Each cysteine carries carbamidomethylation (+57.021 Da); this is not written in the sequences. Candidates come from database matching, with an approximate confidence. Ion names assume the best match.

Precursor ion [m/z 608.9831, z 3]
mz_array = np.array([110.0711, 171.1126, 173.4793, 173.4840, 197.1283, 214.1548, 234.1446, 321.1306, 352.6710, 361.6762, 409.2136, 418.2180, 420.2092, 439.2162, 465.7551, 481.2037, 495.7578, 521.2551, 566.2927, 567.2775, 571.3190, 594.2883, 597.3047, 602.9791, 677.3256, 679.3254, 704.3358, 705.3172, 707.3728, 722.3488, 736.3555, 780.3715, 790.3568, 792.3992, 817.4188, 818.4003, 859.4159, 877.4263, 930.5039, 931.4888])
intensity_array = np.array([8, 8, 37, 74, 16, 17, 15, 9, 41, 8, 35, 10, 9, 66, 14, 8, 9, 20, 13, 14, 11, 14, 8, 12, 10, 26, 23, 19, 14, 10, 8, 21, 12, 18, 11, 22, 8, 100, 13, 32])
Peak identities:
m/z 110.0711: immonium H
m/z 214.1548: a2
m/z 234.1446: y2
m/z 352.6710: b6-H2O++
m/z 361.6762: b6++
m/z 409.2136: b7-H2O++
m/z 418.2180: b7++
m/z 420.2092: y4
m/z 439.2162: y9++
m/z 465.7551: b8-H2O++
m/z 481.2037: int LDDH
m/z 495.7578: y10++
m/z 521.2551: y5
m/z 566.2927: y16+++
m/z 567.2775: b5-H2O
m/z 602.9791: precursor-H2O+++
m/z 679.3254: y7
m/z 704.3358: b6-H2O
m/z 705.3172: b6-NH3
m/z 722.3488: b6
m/z 780.3715: y8
m/z 792.3992: y15++
m/z 817.4188: b7-H2O
m/z 818.4003: b7-NH3
m/z 859.4159: y9-H2O
m/z 877.4263: y9
m/z 930.5039: b8-H2O
m/z 931.4888: b8-NH3
Possible peptides: {"QLLDDHLIPTASTGESK": "99%"}
Monoisotopic mass: 1823.9265 Da; Share of listed intensity explained: 73%; Bond coverage: 10 of 16; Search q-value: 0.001; Organism: Chlamydomonas reinhardtii; Measured neutral mass: 1823.927 Da; Termini: one end was not made by the enzyme

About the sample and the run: Taxonomy: Chlamydomonas reinhardtii. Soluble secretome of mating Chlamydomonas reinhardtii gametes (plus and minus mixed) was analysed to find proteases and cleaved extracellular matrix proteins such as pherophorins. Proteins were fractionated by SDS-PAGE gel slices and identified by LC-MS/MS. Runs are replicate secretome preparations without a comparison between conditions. Conditions of this sample: material: soluble secretome of mating gametes; extract: SDS-PAGE gel slice, tryptic digest. Cleavage enzyme: trypsin. Acquisition details: instrument Orbitrap Fusion, fragmentation HCD.